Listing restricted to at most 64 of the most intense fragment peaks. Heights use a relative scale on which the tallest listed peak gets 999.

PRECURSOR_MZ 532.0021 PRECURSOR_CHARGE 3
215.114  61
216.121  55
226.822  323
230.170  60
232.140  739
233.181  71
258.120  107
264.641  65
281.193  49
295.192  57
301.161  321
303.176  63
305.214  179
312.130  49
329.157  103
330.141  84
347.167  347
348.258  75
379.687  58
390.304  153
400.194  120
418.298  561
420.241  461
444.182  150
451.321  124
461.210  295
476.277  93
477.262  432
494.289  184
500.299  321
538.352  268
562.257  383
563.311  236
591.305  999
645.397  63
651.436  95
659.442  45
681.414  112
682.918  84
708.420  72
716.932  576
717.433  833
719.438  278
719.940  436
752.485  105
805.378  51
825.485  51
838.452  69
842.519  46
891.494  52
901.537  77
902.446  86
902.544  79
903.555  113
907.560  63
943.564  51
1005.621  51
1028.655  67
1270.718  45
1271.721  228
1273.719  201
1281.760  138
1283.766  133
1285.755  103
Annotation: 451.321 [y1 +K[TMTpro]]; 538.352 [y2 +S]; 651.436 [y3 +I]; 752.485 [y4 +T]; 1005.621 [y7 +PGV]; 295.192 [b2^2 +[TMTpro]-RQ]; 842.519 [b5 +PGV]; 943.564 [b6 +T]; 825.485 [b5-NH3]; 305.214 [tag ion]
Proposed peptides:
- [TMTpro]-RQPGVTISK[TMTpro], 90%
PTMs: a TMTpro tag on the N-terminus and a TMTpro tag on K9; Molecular formula: C58[13C]14H126N16[15N]4O19; Mass error: -0.9 ppm; Taxon: Bdellovibrio bacteriovorus; Precursor neutral mass: 1592.984 Da

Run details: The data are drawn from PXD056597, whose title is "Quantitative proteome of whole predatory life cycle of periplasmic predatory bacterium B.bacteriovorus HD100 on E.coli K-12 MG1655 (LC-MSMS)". Sample species: Bdellovibrio bacteriovorus HD100. Sample conditions: strain: HD100 and K-12 MG1655; material: cell pellet; genotype: wild type; medium: Ca/HEPES buffer. Protease for the digest: trypsin. Source instrument: Orbitrap Fusion Lumos.